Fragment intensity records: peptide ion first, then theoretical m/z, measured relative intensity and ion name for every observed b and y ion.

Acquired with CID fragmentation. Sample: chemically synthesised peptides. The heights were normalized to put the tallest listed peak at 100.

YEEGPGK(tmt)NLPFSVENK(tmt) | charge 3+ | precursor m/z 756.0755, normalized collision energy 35
293.11 5 b2
376.28 25 y1
403.23 1 y5^2
422.16 4 b3
476.77 1 y6^2
479.18 3 b4
490.32 33 y2
495.76 4 b7^2
525.30 28 y7^2
552.78 7 b8^2
576.23 7 b5
581.84 12 y8^2
609.32 67 b9^2
619.36 57 y3
633.25 3 b6
638.86 3 y9^2
657.85 8 b10^2
718.43 33 y4
731.38 35 b11^2
774.90 11 b12^2
805.46 37 y5
817.49 7 y10^2
824.43 29 b13^2
888.95 24 b14^2
894.52 17 y12^2
923.04 20 y13^2
945.98 15 b15^2
952.53 9 y6
987.56 11 y14^2
990.51 7 b7
1049.58 100 y7
1104.55 5 b8
1162.67 4 y8
1217.64 27 b9
1276.71 3 y9

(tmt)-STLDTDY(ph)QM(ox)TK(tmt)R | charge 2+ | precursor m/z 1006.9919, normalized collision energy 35
317.20 4 b1
418.25 5 b2
531.33 11 b3
532.38 9 y2
576.28 3 y6^2
633.42 3 y3
646.36 100 b4
684.32 5 y8^2
741.83 3 y9^2
747.41 4 b5
780.46 4 y4
798.37 1 y10^2
848.89 12 y11^2
862.44 81 b6
908.52 12 y5
919.94 9 b11^2
1105.47 4 b7
1151.55 39 y6
1233.52 3 b8
1266.58 2 y7
1367.62 44 y8
1380.56 3 b9
1482.65 7 y9
1696.78 2 y11
1838.86 4 b11

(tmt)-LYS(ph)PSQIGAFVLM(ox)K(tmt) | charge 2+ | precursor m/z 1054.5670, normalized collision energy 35
343.25 10 b1
376.28 6 y1
505.80 2 y7^2
506.32 12 b2
523.31 5 y2
636.40 9 y3
673.32 2 b3
735.46 6 y4
857.40 1 b5
882.53 10 y5
883.44 1 y13^2
953.57 6 y6
985.46 6 b6
1010.59 32 y7
1098.54 15 b7
1123.67 19 y8
1155.56 4 b8
1226.60 6 b9
1251.73 9 y9
1338.77 3 y10
1373.67 6 b10
1435.82 100 y11
1472.74 8 b11
1585.82 6 b12
1602.82 3 y12
1732.86 3 b13
1765.88 3 y13

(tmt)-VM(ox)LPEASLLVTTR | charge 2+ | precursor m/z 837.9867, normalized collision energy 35
276.17 1 y2
329.24 30 b1
377.21 5 y3
476.28 22 y4
543.81 2 y10^2
589.37 22 y5
600.35 3 y11^2
673.87 1 y12^2
686.41 2 b4
702.45 12 y6
789.48 7 y7
815.45 18 b5
860.52 26 y8
886.49 3 b6
973.52 4 b7
989.56 4 y9
1086.62 100 y10
1199.69 28 b9
1298.76 8 b10
1346.73 14 y12
1399.81 1 b11
1500.85 1 b12